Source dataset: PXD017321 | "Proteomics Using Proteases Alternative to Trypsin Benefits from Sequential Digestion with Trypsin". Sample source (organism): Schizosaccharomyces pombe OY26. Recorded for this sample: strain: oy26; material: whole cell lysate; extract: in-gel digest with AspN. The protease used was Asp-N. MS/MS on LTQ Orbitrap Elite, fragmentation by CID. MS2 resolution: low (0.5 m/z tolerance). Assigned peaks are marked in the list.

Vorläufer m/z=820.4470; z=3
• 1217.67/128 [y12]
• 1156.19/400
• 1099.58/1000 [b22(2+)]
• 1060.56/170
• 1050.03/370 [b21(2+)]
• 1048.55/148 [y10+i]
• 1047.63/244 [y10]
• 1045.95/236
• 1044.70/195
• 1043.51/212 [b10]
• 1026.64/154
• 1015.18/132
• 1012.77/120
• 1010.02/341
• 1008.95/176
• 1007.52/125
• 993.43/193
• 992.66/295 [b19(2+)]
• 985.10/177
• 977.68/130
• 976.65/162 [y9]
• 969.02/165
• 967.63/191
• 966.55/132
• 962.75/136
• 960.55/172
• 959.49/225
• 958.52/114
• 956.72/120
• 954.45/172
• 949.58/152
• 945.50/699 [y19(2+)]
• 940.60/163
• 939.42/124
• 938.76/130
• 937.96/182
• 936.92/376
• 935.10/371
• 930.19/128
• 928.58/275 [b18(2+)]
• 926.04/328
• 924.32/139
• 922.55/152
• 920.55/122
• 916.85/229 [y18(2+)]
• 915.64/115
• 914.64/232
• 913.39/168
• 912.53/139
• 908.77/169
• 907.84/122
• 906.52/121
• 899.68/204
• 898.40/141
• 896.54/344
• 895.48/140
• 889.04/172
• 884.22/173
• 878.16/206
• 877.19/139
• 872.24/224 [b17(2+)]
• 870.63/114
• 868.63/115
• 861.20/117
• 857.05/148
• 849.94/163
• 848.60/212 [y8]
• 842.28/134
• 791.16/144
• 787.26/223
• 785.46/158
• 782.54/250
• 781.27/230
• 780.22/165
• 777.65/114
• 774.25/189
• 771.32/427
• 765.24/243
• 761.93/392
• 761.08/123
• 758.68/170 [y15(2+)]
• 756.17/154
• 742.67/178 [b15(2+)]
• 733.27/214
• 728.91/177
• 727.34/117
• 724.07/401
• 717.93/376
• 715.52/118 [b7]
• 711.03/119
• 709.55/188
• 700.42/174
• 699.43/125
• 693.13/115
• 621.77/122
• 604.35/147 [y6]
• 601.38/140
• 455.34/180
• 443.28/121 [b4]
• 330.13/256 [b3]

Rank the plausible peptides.
[Acetyl]-SAEIKGSTQVKAGLAQMLKGGVIM
Estimated probability: 99%

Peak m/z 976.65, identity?
m/z 976.65, ion y9, the last 9 residues (QMLKGGVIM), charge 1+.

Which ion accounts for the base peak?
The ion b22(2+) accounts for m/z 1099.58: the first 22 residues (SAEIKGSTQVKAGLAQMLKGGV), charge 2+.

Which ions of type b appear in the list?
b3, b4, b7, b10, b15, b17, b18, b19, b21 and b22.